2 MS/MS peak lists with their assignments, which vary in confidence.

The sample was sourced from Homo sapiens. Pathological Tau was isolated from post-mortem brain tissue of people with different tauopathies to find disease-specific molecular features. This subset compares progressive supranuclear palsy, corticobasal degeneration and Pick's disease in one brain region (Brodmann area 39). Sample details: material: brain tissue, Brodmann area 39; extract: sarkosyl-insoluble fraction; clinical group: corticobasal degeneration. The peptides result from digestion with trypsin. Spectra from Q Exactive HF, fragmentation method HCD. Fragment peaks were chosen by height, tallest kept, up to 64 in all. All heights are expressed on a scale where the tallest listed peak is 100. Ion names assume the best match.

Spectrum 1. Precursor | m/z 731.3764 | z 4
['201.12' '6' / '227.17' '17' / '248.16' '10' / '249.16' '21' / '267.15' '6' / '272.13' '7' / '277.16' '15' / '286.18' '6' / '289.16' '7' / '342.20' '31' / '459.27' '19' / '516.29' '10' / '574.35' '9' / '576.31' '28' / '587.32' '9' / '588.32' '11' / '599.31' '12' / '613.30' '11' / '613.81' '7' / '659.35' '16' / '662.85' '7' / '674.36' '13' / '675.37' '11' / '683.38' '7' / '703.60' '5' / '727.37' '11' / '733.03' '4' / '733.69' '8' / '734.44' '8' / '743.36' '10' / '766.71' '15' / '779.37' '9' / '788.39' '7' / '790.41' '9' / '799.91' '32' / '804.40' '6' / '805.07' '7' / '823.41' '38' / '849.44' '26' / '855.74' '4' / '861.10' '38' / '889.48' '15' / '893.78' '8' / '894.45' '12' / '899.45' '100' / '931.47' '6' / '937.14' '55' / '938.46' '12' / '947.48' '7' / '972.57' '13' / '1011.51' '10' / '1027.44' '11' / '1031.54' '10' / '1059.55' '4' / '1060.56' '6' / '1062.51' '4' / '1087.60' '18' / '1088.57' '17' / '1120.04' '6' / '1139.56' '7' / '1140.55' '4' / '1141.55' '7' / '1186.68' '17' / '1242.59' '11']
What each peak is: none made
What it could be: no reliable match

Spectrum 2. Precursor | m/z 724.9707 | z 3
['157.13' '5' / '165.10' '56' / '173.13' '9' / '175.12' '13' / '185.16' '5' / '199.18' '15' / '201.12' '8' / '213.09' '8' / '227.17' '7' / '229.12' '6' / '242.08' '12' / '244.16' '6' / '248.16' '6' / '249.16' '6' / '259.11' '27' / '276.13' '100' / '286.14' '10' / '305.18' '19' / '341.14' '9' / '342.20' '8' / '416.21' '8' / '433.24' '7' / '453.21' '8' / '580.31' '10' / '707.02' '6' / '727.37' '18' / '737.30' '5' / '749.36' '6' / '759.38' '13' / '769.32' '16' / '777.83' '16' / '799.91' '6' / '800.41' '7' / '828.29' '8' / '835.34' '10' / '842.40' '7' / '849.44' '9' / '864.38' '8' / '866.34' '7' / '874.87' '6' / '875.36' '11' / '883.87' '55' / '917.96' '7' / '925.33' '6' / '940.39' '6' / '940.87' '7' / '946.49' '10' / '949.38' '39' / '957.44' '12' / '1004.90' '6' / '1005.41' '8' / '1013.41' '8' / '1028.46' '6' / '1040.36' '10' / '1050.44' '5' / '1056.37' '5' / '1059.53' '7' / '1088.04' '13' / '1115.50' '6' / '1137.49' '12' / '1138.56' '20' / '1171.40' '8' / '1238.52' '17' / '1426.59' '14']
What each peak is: none made
What it could be: not identified